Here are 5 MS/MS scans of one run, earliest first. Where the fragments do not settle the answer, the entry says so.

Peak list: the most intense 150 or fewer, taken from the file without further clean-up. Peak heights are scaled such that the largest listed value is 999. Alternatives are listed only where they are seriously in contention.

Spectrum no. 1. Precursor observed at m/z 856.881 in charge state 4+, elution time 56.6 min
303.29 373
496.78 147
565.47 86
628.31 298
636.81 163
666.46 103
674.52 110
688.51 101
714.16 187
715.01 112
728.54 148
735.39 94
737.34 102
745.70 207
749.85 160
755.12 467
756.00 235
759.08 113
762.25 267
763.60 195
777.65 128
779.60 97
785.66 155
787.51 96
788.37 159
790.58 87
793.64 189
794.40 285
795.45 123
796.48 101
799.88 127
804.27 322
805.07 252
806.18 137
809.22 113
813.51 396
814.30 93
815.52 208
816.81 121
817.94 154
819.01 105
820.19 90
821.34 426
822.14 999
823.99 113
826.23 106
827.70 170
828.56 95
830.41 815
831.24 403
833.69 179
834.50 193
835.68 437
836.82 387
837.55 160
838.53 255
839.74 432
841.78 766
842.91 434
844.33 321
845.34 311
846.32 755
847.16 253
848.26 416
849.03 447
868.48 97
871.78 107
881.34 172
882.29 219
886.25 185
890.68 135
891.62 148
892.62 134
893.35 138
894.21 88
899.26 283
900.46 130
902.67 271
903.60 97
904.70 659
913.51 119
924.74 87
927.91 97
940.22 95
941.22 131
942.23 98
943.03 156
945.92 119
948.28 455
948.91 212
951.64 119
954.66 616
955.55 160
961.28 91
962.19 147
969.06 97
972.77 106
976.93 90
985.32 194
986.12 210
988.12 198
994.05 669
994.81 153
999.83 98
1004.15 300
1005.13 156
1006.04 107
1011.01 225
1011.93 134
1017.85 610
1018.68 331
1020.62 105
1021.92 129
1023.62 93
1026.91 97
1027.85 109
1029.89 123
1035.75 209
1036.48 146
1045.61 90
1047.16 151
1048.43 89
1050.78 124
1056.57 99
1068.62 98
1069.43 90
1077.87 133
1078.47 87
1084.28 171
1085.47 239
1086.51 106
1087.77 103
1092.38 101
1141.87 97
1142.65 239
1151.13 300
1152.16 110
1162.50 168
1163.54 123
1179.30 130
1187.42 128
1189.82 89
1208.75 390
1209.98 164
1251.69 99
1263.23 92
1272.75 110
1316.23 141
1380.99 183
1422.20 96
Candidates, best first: {"(+43.01)-MTVAHMWFDNQIHEADTTEDQSGATFDKR": 0.55, "something else": 0.45}
Fragment ions: 303.29: y2, 666.46: y5, 737.34: y6, 794.40: y7, 881.34: y8, 821.34: y15^2, 954.66: y17^2, 1011.01: y18^2, 755.12: y20^3, 1189.82: y21^2, 1263.23: y22^2, 904.70: y23^3, 948.28: y24^3, 994.05: y25^3, 1017.85: y26^3, 714.16: b6, 1162.50: b9, 927.91: b15^2, 1151.13: b19^2, 1208.75: b20^2, 1272.75: b21^2, 849.03: b21^3, 1316.23: b22^2, 715.01: b6 M+1, 795.45: y7 M+1, 1163.54: b9 M+1

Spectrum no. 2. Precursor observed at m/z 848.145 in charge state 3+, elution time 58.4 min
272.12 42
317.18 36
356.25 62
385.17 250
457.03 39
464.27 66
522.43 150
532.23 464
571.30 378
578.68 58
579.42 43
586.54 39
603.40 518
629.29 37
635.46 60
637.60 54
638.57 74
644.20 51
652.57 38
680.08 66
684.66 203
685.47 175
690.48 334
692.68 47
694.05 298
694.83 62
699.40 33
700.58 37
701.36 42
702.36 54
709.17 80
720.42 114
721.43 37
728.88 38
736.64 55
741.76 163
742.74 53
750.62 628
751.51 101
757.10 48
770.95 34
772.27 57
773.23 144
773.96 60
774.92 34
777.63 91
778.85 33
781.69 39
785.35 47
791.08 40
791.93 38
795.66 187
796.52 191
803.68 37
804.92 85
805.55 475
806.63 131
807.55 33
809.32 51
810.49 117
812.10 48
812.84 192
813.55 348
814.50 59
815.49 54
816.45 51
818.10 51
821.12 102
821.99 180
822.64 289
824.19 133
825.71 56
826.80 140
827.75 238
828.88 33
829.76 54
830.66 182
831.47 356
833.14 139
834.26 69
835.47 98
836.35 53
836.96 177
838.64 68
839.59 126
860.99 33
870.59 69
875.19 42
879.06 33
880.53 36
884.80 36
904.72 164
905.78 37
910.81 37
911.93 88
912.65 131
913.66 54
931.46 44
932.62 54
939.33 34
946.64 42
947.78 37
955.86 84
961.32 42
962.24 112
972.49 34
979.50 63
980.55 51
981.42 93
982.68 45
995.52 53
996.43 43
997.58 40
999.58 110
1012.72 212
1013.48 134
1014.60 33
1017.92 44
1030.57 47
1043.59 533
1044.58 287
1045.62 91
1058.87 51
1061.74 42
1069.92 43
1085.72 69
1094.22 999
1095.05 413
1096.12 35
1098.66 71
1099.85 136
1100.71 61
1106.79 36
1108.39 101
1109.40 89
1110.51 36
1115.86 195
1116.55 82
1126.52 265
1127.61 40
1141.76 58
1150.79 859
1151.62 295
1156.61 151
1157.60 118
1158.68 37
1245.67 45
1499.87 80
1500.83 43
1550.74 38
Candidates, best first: {"(+43.01)-VNVPVIGGHAGKTIIPLISQC(+57.02)TPK": 0.70, "something else": 0.30}
Fragment ions: 720.42: y6, 1043.59: y9, 522.43: y9^2, 1156.61: y10, 1094.22: y21^2, 356.25: b3, 694.05: b14^2, 1499.87: b15, 750.62: b15^2, 911.93: b18^2, 955.86: b19^2, 1099.85: b21^2, 702.36: y6-H2O, 721.43: y6 M+1, 1157.60: y10 M+1, 1500.83: b15 M+1

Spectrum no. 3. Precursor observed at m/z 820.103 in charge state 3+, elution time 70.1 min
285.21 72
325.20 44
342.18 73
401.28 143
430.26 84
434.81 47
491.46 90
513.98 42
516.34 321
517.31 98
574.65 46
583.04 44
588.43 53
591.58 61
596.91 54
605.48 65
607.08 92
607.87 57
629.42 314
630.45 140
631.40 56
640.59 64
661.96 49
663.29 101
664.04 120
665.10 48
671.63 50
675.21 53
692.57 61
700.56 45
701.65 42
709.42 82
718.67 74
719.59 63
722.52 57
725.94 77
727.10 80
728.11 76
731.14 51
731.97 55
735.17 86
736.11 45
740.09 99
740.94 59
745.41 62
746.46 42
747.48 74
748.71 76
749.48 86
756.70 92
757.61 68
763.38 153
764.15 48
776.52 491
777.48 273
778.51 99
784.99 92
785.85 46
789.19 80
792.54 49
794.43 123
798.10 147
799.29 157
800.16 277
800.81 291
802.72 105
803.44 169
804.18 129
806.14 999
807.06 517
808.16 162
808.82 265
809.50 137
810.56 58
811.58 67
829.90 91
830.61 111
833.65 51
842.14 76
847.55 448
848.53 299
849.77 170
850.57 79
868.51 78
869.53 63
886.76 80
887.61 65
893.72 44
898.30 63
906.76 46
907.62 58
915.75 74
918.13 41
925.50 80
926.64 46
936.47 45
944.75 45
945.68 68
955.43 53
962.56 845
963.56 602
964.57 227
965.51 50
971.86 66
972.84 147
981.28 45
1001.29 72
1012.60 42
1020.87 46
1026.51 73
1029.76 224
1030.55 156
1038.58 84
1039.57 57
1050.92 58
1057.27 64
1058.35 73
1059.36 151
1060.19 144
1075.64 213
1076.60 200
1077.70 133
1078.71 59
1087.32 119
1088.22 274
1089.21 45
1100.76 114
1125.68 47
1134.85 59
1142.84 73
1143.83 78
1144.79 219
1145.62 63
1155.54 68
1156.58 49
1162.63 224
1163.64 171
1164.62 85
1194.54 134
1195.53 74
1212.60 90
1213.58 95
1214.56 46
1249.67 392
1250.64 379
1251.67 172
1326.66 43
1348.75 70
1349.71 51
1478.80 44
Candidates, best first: {"(+43.01)-QLGPGKKNDEVSSLDAFLDLIR": 0.85, "something else": 0.15}
Explained intensity: 39% | From protein: Excitatory amino acid transporter 2 (Slc1a2, P43006)
Fragment ions: 401.28: y3, 516.34: y4, 629.42: y5, 776.52: y6, 847.55: y7, 962.56: y8, 1075.64: y9, 1162.63: y10, 1249.67: y11, 1348.75: y12, 918.13: y16^2, 1059.36: y19^2, 763.38: y21^3, 285.21: b2, 342.18: b3, 491.46: b9^2, 806.14: b15^2, 1029.76: b19^2, 325.20: b3-NH3, 1478.80: b14-H2O, 517.31: y4 M+1, 630.45: y5 M+1, 777.48: y6 M+1, 963.56: y8 M+1, 1163.64: y10 M+1, 1250.64: y11 M+1, 1349.71: y12 M+1

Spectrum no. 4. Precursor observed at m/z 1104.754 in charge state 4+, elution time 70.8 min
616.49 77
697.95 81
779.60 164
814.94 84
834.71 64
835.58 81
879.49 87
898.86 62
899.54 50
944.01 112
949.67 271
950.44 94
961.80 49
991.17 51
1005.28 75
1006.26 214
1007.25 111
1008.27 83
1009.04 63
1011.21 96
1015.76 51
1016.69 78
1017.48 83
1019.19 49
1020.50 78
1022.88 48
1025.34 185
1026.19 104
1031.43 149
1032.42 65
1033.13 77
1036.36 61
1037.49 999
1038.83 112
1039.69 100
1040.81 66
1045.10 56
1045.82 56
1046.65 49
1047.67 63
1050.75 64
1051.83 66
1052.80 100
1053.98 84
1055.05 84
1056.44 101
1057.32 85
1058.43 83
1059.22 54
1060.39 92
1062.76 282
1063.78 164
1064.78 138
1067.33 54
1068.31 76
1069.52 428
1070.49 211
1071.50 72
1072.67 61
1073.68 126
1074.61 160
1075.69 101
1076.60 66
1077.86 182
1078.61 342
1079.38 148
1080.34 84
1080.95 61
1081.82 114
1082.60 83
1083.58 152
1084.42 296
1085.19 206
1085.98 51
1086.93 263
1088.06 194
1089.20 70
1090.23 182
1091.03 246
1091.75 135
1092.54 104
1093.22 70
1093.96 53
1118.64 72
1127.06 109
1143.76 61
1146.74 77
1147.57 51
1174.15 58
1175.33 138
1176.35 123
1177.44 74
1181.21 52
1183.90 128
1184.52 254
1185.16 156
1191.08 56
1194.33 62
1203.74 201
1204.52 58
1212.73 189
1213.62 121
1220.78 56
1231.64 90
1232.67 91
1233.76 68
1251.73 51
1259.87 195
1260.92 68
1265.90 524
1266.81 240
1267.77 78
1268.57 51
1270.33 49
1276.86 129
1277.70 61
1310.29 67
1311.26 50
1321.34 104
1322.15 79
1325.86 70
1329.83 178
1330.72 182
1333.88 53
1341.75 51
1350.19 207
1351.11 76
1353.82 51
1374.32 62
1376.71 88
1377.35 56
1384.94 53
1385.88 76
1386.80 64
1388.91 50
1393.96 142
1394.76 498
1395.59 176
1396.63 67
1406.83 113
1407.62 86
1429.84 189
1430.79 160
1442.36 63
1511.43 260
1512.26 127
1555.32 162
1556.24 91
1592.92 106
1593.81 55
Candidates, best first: {"HPYFYAPELLYYAEQYN(+0.98)EILTQC(+57.02)C(+57.02)AEADKESC(+57.02)LTPK": 0.30, "HPYFYAPELLYYAEQ(+0.98)YNEILTQC(+57.02)C(+57.02)AEADKESC(+57.02)LTPK": 0.30, "HPYFYAPELLYYAEQYNEILTQC(+57.02)C(+57.02)AEADKESC(+57.02)LTPK via the M+1 peak": 0.20, "something else": 0.20}
Fragment ions (best match): 1127.06: y19^2, 1184.52: y20^2, 1265.90: y21^2, 1231.64: b10, 697.95: b11^2, 814.94: b13^2, 879.49: b14^2, 1203.74: b19^2, 1376.71: b11-H2O, 779.60: b12^2 or b6, 1062.76: y18^2 or y26^3, 1394.76: b11 or y23^2

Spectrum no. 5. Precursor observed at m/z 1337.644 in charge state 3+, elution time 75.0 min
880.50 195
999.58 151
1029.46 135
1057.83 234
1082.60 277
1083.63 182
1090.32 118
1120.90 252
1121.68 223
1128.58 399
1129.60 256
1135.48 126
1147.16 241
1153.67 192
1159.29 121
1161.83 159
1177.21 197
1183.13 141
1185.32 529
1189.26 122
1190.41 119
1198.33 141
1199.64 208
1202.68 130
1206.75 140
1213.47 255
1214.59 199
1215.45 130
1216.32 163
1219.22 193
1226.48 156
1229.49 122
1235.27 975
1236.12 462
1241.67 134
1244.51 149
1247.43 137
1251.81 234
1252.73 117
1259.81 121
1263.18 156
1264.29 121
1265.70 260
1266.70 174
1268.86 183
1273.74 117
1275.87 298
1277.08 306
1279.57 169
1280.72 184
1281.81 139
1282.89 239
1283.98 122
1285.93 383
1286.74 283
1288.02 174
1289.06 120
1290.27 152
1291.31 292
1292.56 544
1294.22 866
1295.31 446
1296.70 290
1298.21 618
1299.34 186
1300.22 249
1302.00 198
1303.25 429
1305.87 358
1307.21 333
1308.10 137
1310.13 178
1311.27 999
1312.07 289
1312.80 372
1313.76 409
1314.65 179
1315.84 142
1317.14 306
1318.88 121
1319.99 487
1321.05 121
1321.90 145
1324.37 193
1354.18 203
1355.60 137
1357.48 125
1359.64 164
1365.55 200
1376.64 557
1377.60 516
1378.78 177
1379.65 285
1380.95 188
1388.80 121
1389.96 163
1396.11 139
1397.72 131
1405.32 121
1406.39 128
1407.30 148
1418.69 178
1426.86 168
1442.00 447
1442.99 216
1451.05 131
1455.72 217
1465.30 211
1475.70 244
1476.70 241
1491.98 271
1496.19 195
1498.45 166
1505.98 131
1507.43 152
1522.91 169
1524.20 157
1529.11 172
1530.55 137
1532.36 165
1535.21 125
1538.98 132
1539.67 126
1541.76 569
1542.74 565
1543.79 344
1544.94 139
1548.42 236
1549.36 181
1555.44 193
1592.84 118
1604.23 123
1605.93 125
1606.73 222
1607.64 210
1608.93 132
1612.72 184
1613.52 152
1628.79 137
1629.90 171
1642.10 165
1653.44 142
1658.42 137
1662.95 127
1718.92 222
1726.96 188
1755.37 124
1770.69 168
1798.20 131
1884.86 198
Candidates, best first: {"AAIC(+57.02)SGKVEIVAIN(+0.98)DPFIDLNYMVYMFQYDSTHGK": 0.30, "AAIC(+57.02)SGKVEIVAINDPFIDLN(+0.98)YMVYMFQYDSTHGK": 0.20, "AAIC(+57.02)SGKVEIVAINDPFIDLNYMVYMFQ(+0.98)YDSTHGK": 0.20, "something else": 0.30}
The doubt is over which residue is modified.
Fragment ions (best match): 1082.60: y9, 1213.47: y10, 1376.64: y11, 1475.70: y12, 1606.73: y13, 1235.27: y20^2, 1292.56: y21^2, 1442.00: y24^2, 1491.98: y25^2, 1548.42: y26^2, 1612.72: y27^2, 1029.46: b10, 1128.58: b11, 1199.64: b12, 1312.80: b13, 1268.86: b23^2, 1465.30: b26^2, 1538.98: b27^2, 1083.63: y9 M+1, 1129.60: b11 M+1, 1214.59: y10 M+1, 1377.60: y11 M+1, 1476.70: y12 M+1, 1607.64: y13 M+1

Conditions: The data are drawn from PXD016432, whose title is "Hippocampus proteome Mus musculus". The sample was taken from Mus musculus. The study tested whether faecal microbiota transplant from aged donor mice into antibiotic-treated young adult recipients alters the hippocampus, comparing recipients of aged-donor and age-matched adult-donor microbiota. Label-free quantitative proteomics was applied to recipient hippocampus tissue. The enzyme used for digestion was trypsin. How were the spectra acquired? On Orbitrap Fusion ETD, using CID. Expect fragment mass errors of up to 0.5 m/z.